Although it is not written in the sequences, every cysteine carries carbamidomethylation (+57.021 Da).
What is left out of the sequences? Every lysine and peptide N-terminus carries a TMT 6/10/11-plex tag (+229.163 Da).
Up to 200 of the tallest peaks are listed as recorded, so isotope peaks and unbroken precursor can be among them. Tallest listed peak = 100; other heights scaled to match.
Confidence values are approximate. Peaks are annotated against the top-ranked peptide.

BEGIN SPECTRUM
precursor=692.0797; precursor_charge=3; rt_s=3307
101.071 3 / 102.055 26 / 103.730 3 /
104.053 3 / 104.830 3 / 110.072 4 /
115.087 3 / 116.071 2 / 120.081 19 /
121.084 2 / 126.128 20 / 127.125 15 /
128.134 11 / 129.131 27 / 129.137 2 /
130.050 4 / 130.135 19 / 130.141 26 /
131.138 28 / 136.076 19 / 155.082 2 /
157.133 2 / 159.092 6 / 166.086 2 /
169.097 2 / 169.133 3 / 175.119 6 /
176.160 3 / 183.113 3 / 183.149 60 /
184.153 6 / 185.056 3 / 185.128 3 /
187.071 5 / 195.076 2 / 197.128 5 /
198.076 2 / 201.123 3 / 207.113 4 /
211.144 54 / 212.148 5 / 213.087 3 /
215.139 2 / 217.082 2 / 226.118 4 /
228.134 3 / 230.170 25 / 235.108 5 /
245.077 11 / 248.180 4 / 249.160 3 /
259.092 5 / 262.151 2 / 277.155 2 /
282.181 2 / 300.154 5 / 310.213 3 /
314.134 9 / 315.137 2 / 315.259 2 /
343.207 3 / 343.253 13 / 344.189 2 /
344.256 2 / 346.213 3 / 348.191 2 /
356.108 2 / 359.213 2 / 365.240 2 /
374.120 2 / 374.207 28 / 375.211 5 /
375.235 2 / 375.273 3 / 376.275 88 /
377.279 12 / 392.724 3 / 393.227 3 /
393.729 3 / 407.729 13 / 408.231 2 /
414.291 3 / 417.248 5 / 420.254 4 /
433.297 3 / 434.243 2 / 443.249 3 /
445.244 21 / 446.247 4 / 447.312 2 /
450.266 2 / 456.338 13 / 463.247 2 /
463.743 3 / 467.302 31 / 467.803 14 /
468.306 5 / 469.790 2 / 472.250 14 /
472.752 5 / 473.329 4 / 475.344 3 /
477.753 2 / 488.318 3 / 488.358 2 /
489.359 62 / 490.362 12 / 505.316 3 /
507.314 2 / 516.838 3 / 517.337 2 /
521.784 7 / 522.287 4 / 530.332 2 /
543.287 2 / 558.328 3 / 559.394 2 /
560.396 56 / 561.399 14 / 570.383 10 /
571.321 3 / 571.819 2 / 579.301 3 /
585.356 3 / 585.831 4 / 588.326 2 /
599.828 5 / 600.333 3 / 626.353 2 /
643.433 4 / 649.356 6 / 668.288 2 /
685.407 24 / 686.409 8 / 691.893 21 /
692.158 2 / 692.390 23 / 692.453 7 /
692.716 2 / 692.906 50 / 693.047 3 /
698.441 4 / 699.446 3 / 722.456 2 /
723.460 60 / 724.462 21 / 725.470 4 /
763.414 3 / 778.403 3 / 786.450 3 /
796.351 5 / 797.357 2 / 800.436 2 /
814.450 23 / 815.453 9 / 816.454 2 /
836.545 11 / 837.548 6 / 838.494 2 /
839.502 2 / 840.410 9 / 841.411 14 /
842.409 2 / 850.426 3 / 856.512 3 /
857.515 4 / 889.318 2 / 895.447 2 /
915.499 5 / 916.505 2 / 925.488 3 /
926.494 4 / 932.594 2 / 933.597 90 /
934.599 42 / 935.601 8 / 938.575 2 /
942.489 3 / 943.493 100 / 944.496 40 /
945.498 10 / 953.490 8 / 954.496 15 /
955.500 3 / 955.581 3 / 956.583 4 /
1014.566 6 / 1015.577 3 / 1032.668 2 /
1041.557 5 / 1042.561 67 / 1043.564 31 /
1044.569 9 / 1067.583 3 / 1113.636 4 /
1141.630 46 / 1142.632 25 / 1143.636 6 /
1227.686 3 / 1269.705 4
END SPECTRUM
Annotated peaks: 943.493 b6 | 933.597 y6 | 376.275 y1 | 1042.561 b7 | 489.359 y2 | 723.460 y4 | 183.149 internal PL-CO | 560.396 y3 | 211.144 internal PL | 1141.630 b8 | 934.599 y6 13C | 944.496 b6 13C | 1043.564 b7 13C | 467.302 y6 2+ | 131.138 tag reporter | 374.207 internal PLY | 129.131 tag reporter | 130.141 tag reporter | 102.055 immonium E | 1142.632 b8 13C | 230.170 whole tag | 685.407 b4 | 814.450 b5 | 724.462 y4 13C | 445.244 internal PLYA | 126.128 tag reporter | 130.135 tag reporter | 136.076 immonium Y | 127.125 tag reporter | 467.803 y6 2+ 13C | 561.399 y3 13C | 343.253 b1 | 456.338 b2 | 490.362 y2 13C | 377.279 y1 13C | 128.134 tag reporter | 245.077 internal DE | 836.545 y5 | 570.383 b3 | 945.498 b6 13C2 | 1044.569 b7 13C2 | 815.453 b5 13C | 935.601 y6 13C2 | 686.409 b4 13C | 1014.566 a7 | 1143.636 b8 13C2 | 184.153 internal PL-CO 13C | 837.548 y5 13C | 235.108 internal YA | 375.211 internal PLY 13C | 468.306 y6 2+ 13C2 | 197.128 internal VP | 915.499 a6 | 212.148 internal PL 13C | 259.092 internal EE | 725.470 y4 13C2 | 1113.636 a8 | 446.247 internal PLYA 13C | 207.113 internal YA-CO | 558.328 internal PLYAI | 925.488 b6-H2O | 169.133 internal VP-CO | 249.160 internal LY-CO | 1015.577 a7 13C | 516.838 y7 2+ | 786.450 a5 | 185.128 internal AI | 310.213 internal VPL | 228.134 internal IN | 277.155 internal LY | 374.120 internal DEE | 517.337 y7 2+ 13C | 1032.668 y7 | 129.137 tag reporter | 315.259 a1 | 217.082 internal DE-CO | 916.505 a6 13C | 356.108 internal DEE-H2O | 157.133 internal AI-CO | 816.454 b5 13C2 | 344.256 b1 13C | 348.191 internal LYA
Proposed sequence: LINDEEVVPLYAIK, probability 99%
Modifications: only the fixed ones; Theoretical neutral mass: 2073.2127 Da; Error: +2.2 ppm; Matched intensity: 74%; Backbone bonds with an ion: 13 of 13; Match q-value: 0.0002; Protein's organism: Oceanidesulfovibrio marinus; Neutral mass: 2073.217 Da

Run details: The sample was taken from Oceanidesulfovibrio marinus. Sample conditions: run type: fraction series; strain: CS1; material: cells. The protein sample was treated with trypsin for digestion. Note that the data were acquired on Q Exactive Plus with HCD fragmentation.